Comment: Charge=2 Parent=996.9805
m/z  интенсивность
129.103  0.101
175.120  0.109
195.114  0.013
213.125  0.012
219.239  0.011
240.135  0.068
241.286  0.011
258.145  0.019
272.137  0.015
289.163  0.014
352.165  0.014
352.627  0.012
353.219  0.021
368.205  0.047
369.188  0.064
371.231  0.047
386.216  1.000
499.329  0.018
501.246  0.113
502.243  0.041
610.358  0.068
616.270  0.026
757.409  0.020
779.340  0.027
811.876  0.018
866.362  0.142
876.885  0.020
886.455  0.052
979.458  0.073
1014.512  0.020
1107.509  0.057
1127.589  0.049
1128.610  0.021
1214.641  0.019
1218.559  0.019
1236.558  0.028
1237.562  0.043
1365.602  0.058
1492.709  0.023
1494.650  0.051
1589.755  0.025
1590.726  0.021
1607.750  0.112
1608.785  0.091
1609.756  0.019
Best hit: KIEKEEEQLSYDDPNR
ID confidence: 98%
Calculated mass: 1991.9436 Da
Explained intensity: 86%
From protein: Intraflagellar transport protein 70A (IFT70A, Q86WT1)
Measured neutral mass: 1991.946 Da
Peak assignments: 175.12 is y1; 240.14 is EK-H2O internal; 258.15 is EK internal; 272.14 is y2-NH3; 289.16 is y2; 353.22 is b3-H2O; 368.21 is y3-H2O; 369.19 is y3-NH3; 371.23 is b3; 386.22 is y3; 499.33 is b4; 501.25 is y4; 610.36 is b5-H2O; 616.27 is y5; 757.41 is b6; 779.34 is y6; 811.88 is y13^2; 866.36 is y7; 886.46 is b7; 979.46 is y8; 1014.51 is b8; 1107.51 is y9; 1127.59 is b9; 1214.64 is b10; 1218.56 is y10-H2O; 1236.56 is y10; 1365.60 is y11; 1492.71 is b12; 1494.65 is y12; 1589.76 is b13-H2O; 1590.73 is b13-NH3; 1607.75 is b13

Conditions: The sample analysed here came from Homo sapiens. Digest: trypsin. MS2 fragmentation method: HCD.